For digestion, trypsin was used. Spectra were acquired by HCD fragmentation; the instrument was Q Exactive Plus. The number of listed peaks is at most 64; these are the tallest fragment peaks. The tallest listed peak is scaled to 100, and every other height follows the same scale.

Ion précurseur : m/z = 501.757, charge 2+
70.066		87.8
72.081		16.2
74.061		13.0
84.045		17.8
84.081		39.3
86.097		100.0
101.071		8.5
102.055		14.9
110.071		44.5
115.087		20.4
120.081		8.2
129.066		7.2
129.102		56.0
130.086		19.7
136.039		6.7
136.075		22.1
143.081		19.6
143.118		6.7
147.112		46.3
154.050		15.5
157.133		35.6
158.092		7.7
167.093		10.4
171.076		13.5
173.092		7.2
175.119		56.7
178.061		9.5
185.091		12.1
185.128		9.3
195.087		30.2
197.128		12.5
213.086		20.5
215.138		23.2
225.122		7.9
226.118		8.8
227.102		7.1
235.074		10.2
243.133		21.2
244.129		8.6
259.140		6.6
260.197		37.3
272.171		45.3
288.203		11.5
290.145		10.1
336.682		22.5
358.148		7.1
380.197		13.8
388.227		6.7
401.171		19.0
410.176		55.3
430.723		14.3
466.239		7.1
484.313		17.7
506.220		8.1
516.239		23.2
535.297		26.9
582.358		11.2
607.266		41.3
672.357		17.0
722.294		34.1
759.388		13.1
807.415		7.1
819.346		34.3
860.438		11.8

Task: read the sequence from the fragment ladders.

Precursor m/z = 501.757, charge = 2+, neutral mass = 1001.499 Da.

y series (read from the C-terminus; start 19.018, water plus a proton):
y1 175.119: +156.101 = R
y3 388.227: +213.108 = a gap (could be G + R, or N + V, in either order)
y4 535.297: +147.070 = F
y5 672.357: +137.060 = H
y6 759.388: +87.031 = S
y7 860.438: +101.050 = T
From the last y ion to the whole peptide (MH+): 142.07 = maybe A + A

Beginning at a proton (1.007), read the b ions from the N-terminus:
b2 143.081: +142.074 = maybe A + A
b3 244.129: +101.048 = T

Reading, N- to C-terminus: [142.074]TSHF[213.108]R (unresolved stretches are given as masses).

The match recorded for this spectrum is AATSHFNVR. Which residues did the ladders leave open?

AA accounts for the 142.074 gap (calc. 142.074).
NV accounts for the 213.108 gap (calc. 213.111).
The whole peptide comes to 1001.504 Da, against 1001.499 measured.

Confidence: near certain, 99%
Marked peaks: 72.081 (immonium V), 74.061 (immonium T), 110.071 (immonium H), 115.087 (a2+), 120.081 (immonium F), 143.081 (b2+), 158.092 (y1-NH3+), 175.119 (y1+), 226.118 (b3-H2O+), 244.129 (b3+), 336.682 (y5++), 380.197 (y6++), 388.227 (y3+), 430.723 (y7++), 466.239 (y8++), 535.297 (y4+), 672.357 (y5+), 759.388 (y6+), 860.438 (y7+)
Probably co-isolated: ALPDTSEDR (2+, m/z 502.24): 185.128 (b2+), 290.145 (y2+), 506.220 (y4+), 607.266 (y5+), 722.294 (y6+), 819.346 (y7+)